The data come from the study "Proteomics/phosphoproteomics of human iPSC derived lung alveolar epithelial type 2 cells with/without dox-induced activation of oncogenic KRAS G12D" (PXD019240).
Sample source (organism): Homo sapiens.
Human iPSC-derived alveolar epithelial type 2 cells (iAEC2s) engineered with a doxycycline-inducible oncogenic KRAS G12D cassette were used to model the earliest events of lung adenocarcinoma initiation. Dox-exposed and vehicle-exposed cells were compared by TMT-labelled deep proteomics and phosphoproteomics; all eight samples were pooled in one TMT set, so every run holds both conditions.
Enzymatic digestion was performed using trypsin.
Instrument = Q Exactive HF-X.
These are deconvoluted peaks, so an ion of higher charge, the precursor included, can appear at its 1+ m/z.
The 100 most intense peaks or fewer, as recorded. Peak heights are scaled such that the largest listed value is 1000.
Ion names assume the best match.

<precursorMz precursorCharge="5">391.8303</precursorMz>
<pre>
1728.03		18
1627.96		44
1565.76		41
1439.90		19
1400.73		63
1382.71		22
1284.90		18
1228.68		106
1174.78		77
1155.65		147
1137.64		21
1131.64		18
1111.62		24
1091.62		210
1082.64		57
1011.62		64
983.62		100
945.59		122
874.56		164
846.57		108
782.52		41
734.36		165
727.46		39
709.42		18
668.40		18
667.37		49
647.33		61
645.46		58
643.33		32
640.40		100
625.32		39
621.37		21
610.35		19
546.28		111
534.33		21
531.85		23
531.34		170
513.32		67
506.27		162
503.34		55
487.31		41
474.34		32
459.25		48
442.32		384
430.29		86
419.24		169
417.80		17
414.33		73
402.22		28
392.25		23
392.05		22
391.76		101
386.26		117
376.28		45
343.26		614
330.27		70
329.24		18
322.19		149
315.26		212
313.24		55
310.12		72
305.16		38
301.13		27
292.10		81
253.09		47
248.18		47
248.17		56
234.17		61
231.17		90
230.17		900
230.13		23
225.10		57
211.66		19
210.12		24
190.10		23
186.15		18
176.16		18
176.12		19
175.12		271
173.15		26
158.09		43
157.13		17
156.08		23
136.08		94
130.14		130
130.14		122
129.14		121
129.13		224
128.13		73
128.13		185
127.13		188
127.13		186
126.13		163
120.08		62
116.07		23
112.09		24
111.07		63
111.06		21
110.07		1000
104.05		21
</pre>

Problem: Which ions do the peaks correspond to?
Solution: 175.12 = y1 +R; 322.19 = y2 +F; 459.25 = y3 +H; 230.13 = y3^2; 546.28 = y4 +S; 647.33 = y5 +T; 734.36 = y6 +S; 1091.62 = y7 +K[TMT6plex]; 1228.68 = y8 +H; 1400.73 = y10 +GD; 343.26 = b1 +[TMT6plex]-L; 442.32 = b2 +V; 727.46 = b5 +IGD; 158.09 = y1-17; 305.16 = y2-17; 1382.71 = y10-18; 315.26 = a1; 414.33 = a2; 225.10 = internal SH; 253.09 = internal DH; 310.12 = internal GDH; 610.35 = internal DHK[TMT6plex]; 667.37 = internal GDHK[TMT6plex]; 110.07 = immonium H; 112.09 = immonium R-17; 120.08 = immonium F; 230.17 = cleaved tag; 126.13 = tag reporter; 127.13 = tag reporter; 127.13 = tag reporter; 128.13 = tag reporter; 128.13 = tag reporter; 129.13 = tag reporter; 129.14 = tag reporter; 130.14 = tag reporter; 130.14 = tag reporter; 111.07 = immonium H iso1; 176.12 = y1 iso1; 231.17 = cleaved tag iso1

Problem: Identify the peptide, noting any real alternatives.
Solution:
1) [TMT6plex]-LVIGDHK[TMT6plex]STSHFR (prob. 99%)

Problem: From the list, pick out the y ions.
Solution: y1, y2, y3, y4, y5, y6, y7, y8 and y10.

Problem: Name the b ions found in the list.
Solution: b1, b2 and b5.

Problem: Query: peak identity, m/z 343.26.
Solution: The ion b1 accounts for m/z 343.26: the first residue (L), charge 1+.

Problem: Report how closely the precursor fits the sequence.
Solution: Computed m/z 391.8304, giving -0.2 ppm error.